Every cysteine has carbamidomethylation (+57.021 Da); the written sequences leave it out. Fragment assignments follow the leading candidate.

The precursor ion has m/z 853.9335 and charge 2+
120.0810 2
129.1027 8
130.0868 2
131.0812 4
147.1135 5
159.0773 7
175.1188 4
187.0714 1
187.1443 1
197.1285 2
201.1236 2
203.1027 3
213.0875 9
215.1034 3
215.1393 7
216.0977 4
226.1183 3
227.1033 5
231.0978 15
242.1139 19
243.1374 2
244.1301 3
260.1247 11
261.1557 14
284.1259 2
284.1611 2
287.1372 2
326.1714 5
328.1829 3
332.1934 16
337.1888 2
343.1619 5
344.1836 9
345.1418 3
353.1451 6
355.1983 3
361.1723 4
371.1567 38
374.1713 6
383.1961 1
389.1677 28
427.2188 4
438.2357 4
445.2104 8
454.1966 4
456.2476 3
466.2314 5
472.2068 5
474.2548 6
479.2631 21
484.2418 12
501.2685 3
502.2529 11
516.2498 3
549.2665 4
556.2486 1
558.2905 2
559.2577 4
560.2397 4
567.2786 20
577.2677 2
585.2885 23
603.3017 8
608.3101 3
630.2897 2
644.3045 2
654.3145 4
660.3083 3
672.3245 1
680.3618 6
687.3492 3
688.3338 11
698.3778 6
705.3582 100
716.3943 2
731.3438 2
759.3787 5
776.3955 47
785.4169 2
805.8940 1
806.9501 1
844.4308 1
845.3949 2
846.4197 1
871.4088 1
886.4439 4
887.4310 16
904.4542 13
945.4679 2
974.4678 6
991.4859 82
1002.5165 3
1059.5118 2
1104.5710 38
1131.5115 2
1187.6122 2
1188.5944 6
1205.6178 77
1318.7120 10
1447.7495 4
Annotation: 147.1135: y1, 261.1557: y2, 332.1934: y3, 479.2631: y4, 608.3101: y5, 705.3582: y6, 776.3955: y7, 904.4542: y8, 991.4859: y9, 1104.5710: y10, 1205.6178: y11, 1318.7120: y12, 1447.7495: y13, 159.0773: b2, 260.1247: b3, 389.1677: b4, 502.2529: b5, 603.3017: b6, 1002.5165: b10, 129.1027: y1-H2O, 130.0868: y1-NH3, 244.1301: y2-NH3, 687.3492: y6-H2O, 688.3338: y6-NH3, 886.4439: y8-H2O, 887.4310: y8-NH3, 974.4678: y9-NH3, 1187.6122: y11-H2O, 1188.5944: y11-NH3, 242.1139: b3-H2O, 371.1567: b4-H2O, 484.2418: b5-H2O, 585.2885: b6-H2O, 698.3778: b7-H2O, 131.0812: a2, 361.1723: a4, 474.2548: a5, 187.1443: int(IT-CO), 197.1285: int(IT-H2O), 201.1236: int(LS), 203.1027: int(TE-CO), 213.0875: int(TE-H2O), 215.1393: int(IT), 216.0977: int(SQ), 227.1033: int(PE), 231.0978: int(TE), 287.1372: int(SQA), 326.1714: int(TEI-H2O), 344.1836: int(TEI), 374.1713: int(PEF), 445.2104: int(APEF), 120.0810: immonium F
Top hit: SATEITLSQAPEFANK, high, 99%
Modifications: none | Monoisotopic mass: 1705.8523 Da | Error: +0.1 ppm | Intensity explained: 83% | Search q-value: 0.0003 | Taxon: Enterobacter cloacae | Neutral mass: 1705.852 Da

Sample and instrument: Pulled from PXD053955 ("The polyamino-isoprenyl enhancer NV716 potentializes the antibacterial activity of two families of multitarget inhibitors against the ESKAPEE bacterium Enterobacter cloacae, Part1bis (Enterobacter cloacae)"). The sample was obtained from Enterobacter cloacae. Conditions of this sample: strain: ATCC 23355; material: cell lysate; extract: streptavidin enrichment of click-labelled proteins. The proteins had been digested by trypsin. These spectra were measured on Q Exactive Plus. Peaks come from MaxQuant's processed lists, in which most multiply charged fragments are given as 1+.